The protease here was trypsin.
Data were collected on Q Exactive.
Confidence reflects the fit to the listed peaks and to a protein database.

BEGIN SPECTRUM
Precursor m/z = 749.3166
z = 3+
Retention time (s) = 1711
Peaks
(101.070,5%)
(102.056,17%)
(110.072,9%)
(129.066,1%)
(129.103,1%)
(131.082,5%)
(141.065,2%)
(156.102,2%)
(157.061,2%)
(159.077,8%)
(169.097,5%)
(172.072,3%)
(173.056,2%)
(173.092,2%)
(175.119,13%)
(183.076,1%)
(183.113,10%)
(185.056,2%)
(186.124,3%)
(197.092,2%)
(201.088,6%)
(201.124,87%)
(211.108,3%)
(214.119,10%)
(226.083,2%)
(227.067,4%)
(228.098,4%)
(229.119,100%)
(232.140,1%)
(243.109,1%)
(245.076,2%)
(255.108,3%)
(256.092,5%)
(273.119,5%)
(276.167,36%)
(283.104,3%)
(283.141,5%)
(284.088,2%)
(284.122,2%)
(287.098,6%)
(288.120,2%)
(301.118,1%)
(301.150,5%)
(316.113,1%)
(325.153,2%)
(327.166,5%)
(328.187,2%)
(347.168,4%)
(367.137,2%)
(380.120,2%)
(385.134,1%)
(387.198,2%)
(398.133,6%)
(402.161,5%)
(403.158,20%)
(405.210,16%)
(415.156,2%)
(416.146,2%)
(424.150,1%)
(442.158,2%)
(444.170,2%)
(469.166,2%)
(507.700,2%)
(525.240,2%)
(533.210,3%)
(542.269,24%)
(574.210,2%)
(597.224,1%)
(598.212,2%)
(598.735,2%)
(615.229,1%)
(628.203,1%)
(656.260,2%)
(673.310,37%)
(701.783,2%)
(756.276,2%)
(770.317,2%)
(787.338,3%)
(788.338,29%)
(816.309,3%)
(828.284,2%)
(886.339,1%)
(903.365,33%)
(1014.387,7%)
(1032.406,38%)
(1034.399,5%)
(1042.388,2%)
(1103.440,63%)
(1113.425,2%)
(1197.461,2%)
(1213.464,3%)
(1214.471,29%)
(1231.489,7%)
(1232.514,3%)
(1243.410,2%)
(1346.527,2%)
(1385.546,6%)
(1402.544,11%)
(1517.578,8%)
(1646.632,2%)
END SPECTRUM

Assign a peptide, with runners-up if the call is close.
1. VEVNSAEDGNQAEDDMHETR [99%]

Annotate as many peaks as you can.
b2 (229.119); a2 (201.124); y9 (1103.440); y8 (1032.406); y5 (673.310); y2 (276.167); y7 (903.365); y10-NH3 (1214.471); y6 (788.338); y4 (542.269); imm. E (102.056); y3 (405.210); y1 (175.119); int(VN) (214.119); imm. H (110.072); y13 (1517.578); int(SA) (159.077); y10 (1231.489); y8-H2O (1014.387); int(AE) (201.088); y12-NH3 (1385.546); int(DGN) (287.098); int(VNS-H2O) (283.141); int(NSA) (273.119); int(VNS) (301.150); int(SA-CO) (131.082); int(NSAE) (402.161); imm. Q (101.070); int(ED-H2O) (227.067); int(GN) (172.072); int(NSA-H2O) (255.108); b2-H2O (211.108); int(VN-CO) (186.124); y12++ (701.783); b3 (328.187); y3-H2O (387.198); y14 (1646.632); y6-H2O (770.317); int(QAED) (444.170); int(SAE) (288.120); y4-NH3 (525.240); y8-H2O++ (507.700); int(AE-CO) (173.092); int(DG) (173.056); int(ED) (245.076); int(SA-H2O) (141.065); int(DGNQ) (415.156); int(NQ) (243.109); y7-NH3 (886.339); int(AED) (316.113); int(AE-H2O) (183.076)

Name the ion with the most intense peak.
It is b2 at m/z 229.119: the first 2 residues (VE), charge 1+.

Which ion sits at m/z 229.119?
m/z 229.119 is due to b2, that is, the first 2 residues (VE), charge 1+.

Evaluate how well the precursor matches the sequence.
Theoretical m/z 749.3136; mass error +4.0 ppm.

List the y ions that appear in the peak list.
y1, y2, y3, y4, y5, y6, y7, y8, y9, y10, y12, y13 and y14.